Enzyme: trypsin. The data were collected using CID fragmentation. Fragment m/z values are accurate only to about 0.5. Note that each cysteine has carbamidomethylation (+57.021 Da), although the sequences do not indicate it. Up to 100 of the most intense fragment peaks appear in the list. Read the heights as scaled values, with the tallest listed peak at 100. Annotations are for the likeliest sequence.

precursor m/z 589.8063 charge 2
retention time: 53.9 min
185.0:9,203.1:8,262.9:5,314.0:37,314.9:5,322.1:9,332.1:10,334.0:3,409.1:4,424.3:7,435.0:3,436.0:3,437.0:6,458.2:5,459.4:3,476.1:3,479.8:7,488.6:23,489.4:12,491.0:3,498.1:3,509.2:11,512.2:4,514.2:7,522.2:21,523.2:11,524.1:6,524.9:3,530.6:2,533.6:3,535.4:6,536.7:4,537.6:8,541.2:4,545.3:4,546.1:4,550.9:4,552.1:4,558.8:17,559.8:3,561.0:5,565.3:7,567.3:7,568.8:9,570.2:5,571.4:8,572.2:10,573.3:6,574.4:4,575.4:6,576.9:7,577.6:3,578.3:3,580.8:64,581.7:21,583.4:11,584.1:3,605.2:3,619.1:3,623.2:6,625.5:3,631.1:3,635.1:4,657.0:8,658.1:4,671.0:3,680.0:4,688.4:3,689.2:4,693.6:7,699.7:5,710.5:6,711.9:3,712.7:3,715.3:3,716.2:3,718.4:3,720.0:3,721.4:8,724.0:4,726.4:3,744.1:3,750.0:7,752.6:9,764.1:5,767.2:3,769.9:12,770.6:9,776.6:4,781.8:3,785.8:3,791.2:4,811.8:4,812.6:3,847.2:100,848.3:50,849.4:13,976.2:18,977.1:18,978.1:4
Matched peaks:
m/z 322.1: y2
m/z 522.2: y4
m/z 847.2: y7
m/z 488.6: y8(2+)
m/z 203.1: b2
m/z 332.1: b3
m/z 744.1: b7
m/z 185.0: b2-H2O
m/z 314.0: b3-H2O
m/z 580.8: precursor-H2O(2+)
m/z 848.3: y7 M+1
Shortlist:
#1 TTEPDISIFR 99%
Molecular formula: C52H83N13O18
Calculated mass: 1177.5979 Da
Backbone bonds with an ion: 5 of 9
Measured neutral mass: 1177.598 Da
Residues whose order the peaks leave open: P4-I6, F9-R10